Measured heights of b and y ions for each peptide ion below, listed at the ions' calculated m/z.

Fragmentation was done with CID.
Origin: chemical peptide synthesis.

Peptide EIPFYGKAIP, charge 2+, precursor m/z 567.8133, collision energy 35
1019.556 <999> = b9
906.472 <99> = b8
892.493 <256> = y8
795.440 <17> = y7
707.340 <11> = b6
650.318 <36> = b5
648.372 <17> = y6
510.282 <343> = b9 2+
503.292 <31> = y9 2+
487.255 <67> = b4
485.308 <65> = y5
453.740 <74> = b8 2+
446.750 <787> = y8 2+
428.287 <25> = y4
418.221 <14> = b7 2+
398.224 <12> = y7 2+
340.187 <23> = b3
300.192 <17> = y3
243.158 <79> = y5 2+
243.134 <79> = b2
229.155 <28> = y2

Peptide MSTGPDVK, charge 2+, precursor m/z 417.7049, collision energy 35
703.362 <636> = y7
688.297 <48> = b7
616.330 <999> = y6
589.229 <268> = b6
515.282 <311> = y5
458.261 <127> = y4
377.149 <75> = b4
361.208 <84> = y3
352.185 <27> = y7 2+
320.127 <63> = b3
308.669 <83> = y6 2+
258.145 <31> = y5 2+
246.181 <150> = y2
219.080 <365> = b2
147.113 <63> = y1

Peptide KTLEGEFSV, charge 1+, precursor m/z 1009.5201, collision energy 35
892.441 <827> = b8
881.425 <102> = y8
805.409 <999> = b7
780.377 <155> = y7
667.293 <89> = y6
658.341 <568> = b6
538.251 <36> = y5
529.298 <73> = b5
481.229 <12> = y4
472.277 <198> = b4
352.187 <14> = y3
343.234 <14> = b3

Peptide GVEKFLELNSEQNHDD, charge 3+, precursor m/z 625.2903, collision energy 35
1246.631 <21> = b11
1200.476 <20> = y10
1117.589 <67> = b10
1071.434 <140> = y9
1030.557 <124> = b9
958.350 <166> = y8
916.514 <265> = b8
908.921 <68> = y15 2+
870.913 <472> = b15 2+
859.387 <395> = y14 2+
844.307 <743> = y7
813.400 <275> = b14 2+
803.430 <999> = b7
757.275 <321> = y6
744.870 <257> = b13 2+
674.387 <262> = b6
657.284 <110> = y11 2+
628.232 <20> = y5
561.303 <216> = b5
559.298 <761> = b10 2+
536.221 <699> = y9 2+
515.782 <115> = b9 2+
500.174 <189> = y4
479.678 <200> = y8 2+
458.761 <231> = b8 2+
422.657 <193> = y7 2+
414.235 <82> = b4
402.219 <420> = b7 2+
386.131 <93> = y3
379.141 <50> = y6 2+
314.620 <25> = y5 2+
286.140 <27> = b3
281.155 <73> = b5 2+
249.072 <128> = y2

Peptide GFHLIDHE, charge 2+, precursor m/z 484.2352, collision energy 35
910.442 <3> = y7
820.410 <32> = b7
763.373 <30> = y6
683.351 <95> = b6
626.314 <143> = y5
568.324 <84> = b5
513.230 <127> = y4
455.725 <999> = y7 2+
410.709 <210> = b7 2+
400.146 <110> = y3
382.190 <297> = y6 2+
342.179 <143> = b6 2+
342.156 <143> = b3
285.119 <83> = y2
284.666 <4> = b5 2+
257.119 <8> = y4 2+
228.124 <4> = b4 2+
205.097 <4> = b2
148.060 <27> = y1

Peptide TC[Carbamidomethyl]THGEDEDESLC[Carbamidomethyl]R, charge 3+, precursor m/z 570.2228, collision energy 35
1374.511 <3> = b12
1346.528 <1> = y11
1261.427 <12> = b11
1209.469 <6> = y10
1174.395 <49> = b10
1152.447 <1> = y9
1045.353 <115> = b9
1023.405 <17> = y8
930.326 <176> = b8
908.378 <40> = y7
804.307 <44> = y13 2+
801.283 <104> = b7
779.335 <266> = y6
767.775 <38> = b13 2+
724.291 <324> = y12 2+
687.759 <70> = b12 2+
686.256 <93> = b6
673.768 <51> = y11 2+
664.308 <369> = y5
631.217 <259> = b11 2+
605.238 <28> = y10 2+
587.701 <272> = b10 2+
576.727 <8> = y9 2+
535.266 <999> = y4
523.180 <800> = b9 2+
512.206 <22> = y8 2+
500.192 <50> = b4
465.667 <206> = b8 2+
454.693 <16> = y7 2+
448.234 <512> = y3
401.145 <206> = b7 2+
390.171 <49> = y6 2+
363.133 <4> = b3
343.632 <22> = b6 2+
335.150 <374> = y2
332.658 <30> = y5 2+
279.110 <1> = b5 2+
268.136 <42> = y4 2+
262.086 <84> = b2
250.600 <3> = b4 2+
224.620 <16> = y3 2+
175.119 <35> = y1

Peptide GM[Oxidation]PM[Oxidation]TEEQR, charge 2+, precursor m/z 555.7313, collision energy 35
906.399 <286> = y7
809.346 <9> = y6
808.285 <2> = b7
679.243 <11> = b6
662.310 <26> = y5
550.200 <25> = b5
527.221 <36> = y8 2+
453.703 <999> = y7 2+
449.152 <24> = b4
432.220 <25> = y3
405.177 <5> = y6 2+
303.178 <10> = y2
205.064 <33> = b2
175.119 <6> = y1

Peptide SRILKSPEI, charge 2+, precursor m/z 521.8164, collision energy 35
955.594 <1> = y8
911.531 <11> = b8
799.492 <80> = y7
782.488 <30> = b7
686.408 <155> = y6
685.436 <417> = b6
598.404 <999> = b5
573.324 <85> = y5
478.300 <23> = y8 2+
470.309 <364> = b4
456.269 <879> = b8 2+
445.229 <314> = y4
400.250 <18> = y7 2+
391.748 <119> = b7 2+
358.197 <509> = y3
357.224 <51> = b3
343.708 <5> = y6 2+
343.221 <13> = b6 2+
299.705 <6> = b5 2+
287.166 <5> = y5 2+
261.145 <33> = y2
244.140 <73> = b2

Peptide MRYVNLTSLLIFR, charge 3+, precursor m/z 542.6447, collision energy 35
1191.655 <9> = b10
1078.571 <25> = b9
965.487 <54> = b8
962.603 <11> = y8
878.455 <81> = b7
849.519 <69> = y7
777.408 <61> = b6
748.472 <384> = y6
726.408 <129> = b12 2+
669.893 <16> = y11 2+
664.324 <76> = b5
661.440 <212> = y5
652.873 <449> = b11 2+
596.331 <919> = b10 2+
588.361 <151> = y10 2+
550.281 <45> = b4
548.355 <555> = y4
538.827 <9> = y9 2+
483.247 <156> = b8 2+
451.212 <42> = b3
439.731 <498> = b7 2+
435.271 <999> = y3
425.263 <182> = y7 2+
389.207 <89> = b6 2+
374.739 <93> = y6 2+
331.223 <64> = y5 2+
322.187 <446> = y2
288.149 <39> = b2
274.681 <38> = y4 2+
226.110 <22> = b3 2+
218.139 <6> = y3 2+
175.119 <83> = y1

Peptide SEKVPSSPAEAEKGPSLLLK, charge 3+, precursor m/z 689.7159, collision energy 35
1526.842 <1> = y15
1494.743 <1> = b15
1439.810 <1> = y14
1397.691 <1> = b14
1352.778 <2> = y13
1340.669 <1> = b13
1255.726 <1> = y12
1212.574 <10> = b12
1184.688 <3> = y11
1083.532 <2> = b11
1055.646 <7> = y10
1012.495 <5> = b10
990.554 <2> = y19 2+
984.609 <8> = y9
961.017 <16> = b19 2+
926.033 <34> = y18 2+
904.475 <19> = b18 2+
883.452 <3> = b9
861.985 <199> = y17 2+
855.566 <16> = y8
812.451 <999> = y16 2+
812.415 <999> = b8
763.925 <7> = y15 2+
747.875 <1> = b15 2+
727.471 <45> = y7
720.409 <15> = y14 2+
715.362 <5> = b7
699.349 <1> = b14 2+
676.893 <28> = y13 2+
670.838 <18> = b13 2+
670.450 <18> = y6
628.366 <5> = y12 2+
628.330 <5> = b6
606.791 <3> = b12 2+
592.848 <4> = y11 2+
573.397 <2> = y5
542.269 <9> = b11 2+
541.298 <7> = b5
528.327 <12> = y10 2+
506.751 <2> = b10 2+
492.808 <2> = y9 2+
486.365 <9> = y4
444.245 <212> = b4
442.230 <3> = b9 2+
428.287 <10> = y8 2+
406.711 <1> = b8 2+
373.281 <5> = y3
364.239 <1> = y7 2+
358.185 <1> = b7 2+
345.177 <33> = b3
287.202 <1> = y5 2+
271.153 <1> = b5 2+
260.197 <5> = y2
217.082 <2> = b2

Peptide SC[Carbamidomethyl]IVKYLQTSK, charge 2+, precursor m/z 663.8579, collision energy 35
1180.603 <141> = b10
1093.571 <82> = b9
1079.646 <322> = y9
992.523 <154> = b8
966.562 <814> = y8
867.493 <857> = y7
864.465 <239> = b7
751.381 <176> = b6
739.398 <999> = y6
590.805 <47> = b10 2+
588.317 <76> = b5
576.335 <253> = y5
547.289 <64> = b9 2+
540.327 <308> = y9 2+
483.785 <29> = y8 2+
463.251 <104> = y4
460.222 <250> = b4
434.250 <50> = y7 2+
376.194 <38> = b6 2+
370.203 <94> = y6 2+
361.154 <468> = b3
335.193 <132> = y3
248.070 <261> = b2
234.145 <76> = y2

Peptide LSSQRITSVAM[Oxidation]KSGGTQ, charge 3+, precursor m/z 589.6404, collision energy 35
1195.599 <3> = y12
1190.620 <51> = b11
1082.515 <17> = y11
1043.584 <58> = b10
981.467 <85> = y10
972.547 <259> = b9
894.435 <78> = y9
873.479 <113> = b8
827.415 <443> = y16 2+
810.922 <999> = b16 2+
795.367 <657> = y8
786.447 <129> = b7
783.899 <868> = y15 2+
760.398 <294> = b15 2+
740.383 <166> = y14 2+
731.888 <174> = b14 2+
724.329 <477> = y7
703.377 <215> = b13 2+
685.399 <105> = b6
676.354 <114> = y13 2+
659.861 <372> = b12 2+
598.303 <24> = y12 2+
595.814 <60> = b11 2+
577.294 <670> = y6
572.315 <904> = b5
522.296 <366> = b10 2+
491.237 <134> = y10 2+
486.777 <351> = b9 2+
449.199 <158> = y5
447.721 <123> = y9 2+
437.243 <120> = b8 2+
416.214 <63> = b4
398.187 <292> = y8 2+
393.727 <86> = b7 2+
362.668 <74> = y7 2+
362.167 <74> = y4
343.203 <32> = b6 2+
305.146 <30> = y3
289.151 <1> = y6 2+
288.155 <25> = b3
248.124 <42> = y2
201.123 <41> = b2